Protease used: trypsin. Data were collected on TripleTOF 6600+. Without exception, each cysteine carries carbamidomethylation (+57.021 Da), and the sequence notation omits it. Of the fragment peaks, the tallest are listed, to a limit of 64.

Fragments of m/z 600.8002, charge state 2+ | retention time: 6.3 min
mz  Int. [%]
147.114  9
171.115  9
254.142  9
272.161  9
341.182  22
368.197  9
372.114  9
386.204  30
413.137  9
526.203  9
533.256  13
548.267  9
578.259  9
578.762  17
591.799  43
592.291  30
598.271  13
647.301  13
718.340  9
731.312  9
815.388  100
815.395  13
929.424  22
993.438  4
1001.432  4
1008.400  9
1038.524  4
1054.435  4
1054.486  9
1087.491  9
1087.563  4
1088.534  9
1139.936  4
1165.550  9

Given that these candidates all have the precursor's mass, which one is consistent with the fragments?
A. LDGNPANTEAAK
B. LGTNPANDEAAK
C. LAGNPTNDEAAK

Candidate B, LGTNPANDEAAK.

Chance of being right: 0.90
Assignments: 147.114 y1+ | 533.256 y5+ | 647.301 y6+ | 718.340 y7+ | 815.388 y8+ | 929.424 y9+ | 1087.491 y11+ | 171.115 b2+ | 272.161 b3+ | 386.204 b4+ | 1054.486 b11+ | 368.197 b4-H2O+ | 591.799 p-H2O++ | 592.291 p-NH3++